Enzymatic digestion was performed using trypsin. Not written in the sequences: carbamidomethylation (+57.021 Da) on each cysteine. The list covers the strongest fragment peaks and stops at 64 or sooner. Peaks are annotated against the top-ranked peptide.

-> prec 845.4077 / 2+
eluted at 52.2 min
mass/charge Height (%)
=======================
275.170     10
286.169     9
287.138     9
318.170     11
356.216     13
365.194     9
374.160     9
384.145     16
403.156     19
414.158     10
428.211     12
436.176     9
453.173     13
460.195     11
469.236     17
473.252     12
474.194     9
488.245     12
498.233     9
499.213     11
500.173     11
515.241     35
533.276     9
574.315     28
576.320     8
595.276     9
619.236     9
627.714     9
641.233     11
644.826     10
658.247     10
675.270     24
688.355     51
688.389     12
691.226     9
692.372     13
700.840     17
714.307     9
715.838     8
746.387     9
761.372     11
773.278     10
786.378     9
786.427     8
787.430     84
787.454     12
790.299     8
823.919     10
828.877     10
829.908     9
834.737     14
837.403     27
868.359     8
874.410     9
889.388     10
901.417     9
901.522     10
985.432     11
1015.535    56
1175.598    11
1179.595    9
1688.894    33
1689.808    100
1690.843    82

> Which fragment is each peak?
275.170 (y2); 574.315 (y5); 688.355 (y6); 787.430 (y7); 1015.535 (y9); 644.826 (y11(2+)); 515.241 (b5); 675.270 (b6); 790.299 (b7); 700.840 (y12-NH3(2+)); 384.145 (b4-H2O); 658.247 (b6-NH3); 773.278 (b7-NH3); 428.211 (internal-ADLQ)

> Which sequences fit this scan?
#1 GNTELCDIVNADLQK, 99%

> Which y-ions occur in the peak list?
y2, y5, y6, y7, y9 and y11.

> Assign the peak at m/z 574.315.
m/z 574.315, ion y5, the last 5 residues (ADLQK), charge 1+.

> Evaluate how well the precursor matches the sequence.
Error in ppm: -1.8 (calculated m/z 845.4093).

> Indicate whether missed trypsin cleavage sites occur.
Count: 0.